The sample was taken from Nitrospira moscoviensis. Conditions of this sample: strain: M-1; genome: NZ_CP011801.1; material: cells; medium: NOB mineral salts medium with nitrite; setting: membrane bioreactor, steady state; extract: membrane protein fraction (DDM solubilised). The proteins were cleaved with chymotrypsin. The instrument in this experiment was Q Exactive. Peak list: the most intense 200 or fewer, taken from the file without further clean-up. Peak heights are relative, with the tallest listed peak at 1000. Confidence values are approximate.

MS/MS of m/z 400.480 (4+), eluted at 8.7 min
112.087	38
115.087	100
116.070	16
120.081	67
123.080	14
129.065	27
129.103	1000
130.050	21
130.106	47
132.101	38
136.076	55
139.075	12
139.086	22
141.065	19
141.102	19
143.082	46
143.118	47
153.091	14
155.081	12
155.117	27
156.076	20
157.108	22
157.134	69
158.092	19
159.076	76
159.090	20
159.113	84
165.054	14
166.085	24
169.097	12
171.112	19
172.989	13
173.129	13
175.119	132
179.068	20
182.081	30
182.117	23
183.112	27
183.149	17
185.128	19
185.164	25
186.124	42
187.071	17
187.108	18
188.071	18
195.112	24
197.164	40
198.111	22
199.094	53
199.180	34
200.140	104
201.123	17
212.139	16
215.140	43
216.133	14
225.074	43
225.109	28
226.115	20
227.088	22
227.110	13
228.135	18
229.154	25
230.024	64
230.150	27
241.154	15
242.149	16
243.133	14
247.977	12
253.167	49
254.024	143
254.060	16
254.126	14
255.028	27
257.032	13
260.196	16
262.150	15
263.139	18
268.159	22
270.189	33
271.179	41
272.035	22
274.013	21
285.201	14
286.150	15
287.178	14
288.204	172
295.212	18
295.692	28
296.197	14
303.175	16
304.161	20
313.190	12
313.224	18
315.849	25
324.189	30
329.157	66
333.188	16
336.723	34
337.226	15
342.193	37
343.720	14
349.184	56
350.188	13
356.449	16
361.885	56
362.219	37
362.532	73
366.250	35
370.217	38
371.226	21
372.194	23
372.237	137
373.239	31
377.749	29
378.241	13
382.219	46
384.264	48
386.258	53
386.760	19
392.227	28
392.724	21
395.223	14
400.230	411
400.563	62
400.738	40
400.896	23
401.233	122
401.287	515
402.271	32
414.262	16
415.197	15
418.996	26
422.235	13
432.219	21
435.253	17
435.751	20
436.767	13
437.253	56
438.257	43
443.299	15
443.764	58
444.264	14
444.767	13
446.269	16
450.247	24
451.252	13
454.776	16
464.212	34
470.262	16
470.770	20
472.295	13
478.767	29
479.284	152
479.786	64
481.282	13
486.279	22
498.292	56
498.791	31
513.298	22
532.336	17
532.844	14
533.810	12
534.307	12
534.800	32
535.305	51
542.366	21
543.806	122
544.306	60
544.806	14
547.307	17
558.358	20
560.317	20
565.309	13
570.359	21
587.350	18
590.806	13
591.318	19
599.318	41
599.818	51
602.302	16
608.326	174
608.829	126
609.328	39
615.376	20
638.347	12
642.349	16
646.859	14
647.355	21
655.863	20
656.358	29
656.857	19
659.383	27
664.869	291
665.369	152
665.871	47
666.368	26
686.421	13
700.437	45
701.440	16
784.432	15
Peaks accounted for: 175.119 y(1) | 304.161 y(2) | 432.219 y(3) | 560.317 y(4) | 659.383 y(5) | 443.764 y(7)++ | 479.284 y(8)++ | 543.806 y(9)++ | 608.326 y(10)++ | 664.869 y(11)++ | 486.279 y(12)+++ | 143.082 b(2) | 271.179 b(3) | 384.264 b(4) | 513.298 b(5) | 642.349 b(6) | 470.770 b(9)++ | 157.108 y(1)-H2O | 158.092 y(1)-NH3 | 286.150 y(2)-H2O | 415.197 y(3)-NH3 | 435.253 y(7)-NH3++ | 534.800 y(9)-H2O++ | 599.318 y(10)-H2O++ | 599.818 y(10)-NH3++ | 655.863 y(11)-H2O++ | 656.358 y(11)-NH3++ | 253.167 b(3)-H2O | 366.250 b(4)-H2O | 115.087 a(2) | 313.224 int. AKL | 112.087 imm R-NH3 | 444.264 y(7)++ iso1 | 444.767 y(7)++ iso2 | 479.786 y(8)++ iso1 | 544.306 y(9)++ iso1 | 544.806 y(9)++ iso2 | 608.829 y(10)++ iso1 | 609.328 y(10)++ iso2 | 656.857 y(11)-NH3++ iso1 | 665.369 y(11)++ iso1 | 665.871 y(11)++ iso2 | 666.368 y(11)++ iso3
Possible identities:
* AAKLEEAARVKQER 0.99
Calculated mass: 1597.8900 Da; Matched intensity: 26%; Cleavages seen: 11 of 13; Protein: OmpA-like domain-containing protein (NITMOv2_2507, A0A0K2GD97)